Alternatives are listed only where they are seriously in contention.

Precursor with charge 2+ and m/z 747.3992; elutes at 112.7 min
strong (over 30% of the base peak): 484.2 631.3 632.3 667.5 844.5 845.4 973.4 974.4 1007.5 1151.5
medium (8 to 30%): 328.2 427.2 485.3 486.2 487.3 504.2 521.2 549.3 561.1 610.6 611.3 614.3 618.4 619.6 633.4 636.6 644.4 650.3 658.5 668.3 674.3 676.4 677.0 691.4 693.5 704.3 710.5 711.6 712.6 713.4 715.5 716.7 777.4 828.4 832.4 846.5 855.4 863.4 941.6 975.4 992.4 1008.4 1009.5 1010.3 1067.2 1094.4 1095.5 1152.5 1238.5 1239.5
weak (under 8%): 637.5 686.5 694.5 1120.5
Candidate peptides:
1. AALSGSYVNFGVFR[Label:13C(6)] (0.98)
Modified residues: a heavy SILAC label on R14
Elemental formula: C63[13C]6H102N18O19
Calculated mass: 1492.7770 Da
Intensity explained: 53%
Cleavages seen: 10 of 13
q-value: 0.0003
Protein match: Exportin-7 (XPO7, Q9UIA9)
Location: 841-854
Order not fixed by the main ion series: V8-N9, F13-R14
Matched peaks:
* 328.2 = y2
* 427.2 = y3
* 484.2 = y4
* 485.3 = y4 13C
* 487.3 = b6
* 614.3 = y5-NH3
* 631.3 = y5
* 650.3 = b7
* 667.5 = y12-H2O++
* 676.4 = y12++
* 844.5 = y7
* 845.4 = y7 13C
* 863.4 = b9
* 992.4 = b10-H2O
* 1007.5 = y8
* 1008.4 = y8 13C
* 1010.3 = b10
* 1094.4 = y9
* 1095.5 = y9 13C
* 1151.5 = y10
* 1152.5 = y10 13C
* 1238.5 = y11
* 1239.5 = y11 13C

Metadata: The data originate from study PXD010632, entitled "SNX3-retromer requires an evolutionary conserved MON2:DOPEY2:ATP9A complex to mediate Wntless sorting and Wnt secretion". The sample was obtained from Homo sapiens. Sample details: strain: RPE-1; material: cell lysate; extract: GFP nanotrap immunoprecipitation; silac channels: GFP (light), GFP-SNX3 (medium), GFP-SNX12 (heavy). The proteins had been digested by trypsin. Fragmentation: CID; instrument: LTQ Orbitrap Velos. Fragment tolerance: 0.5 m/z.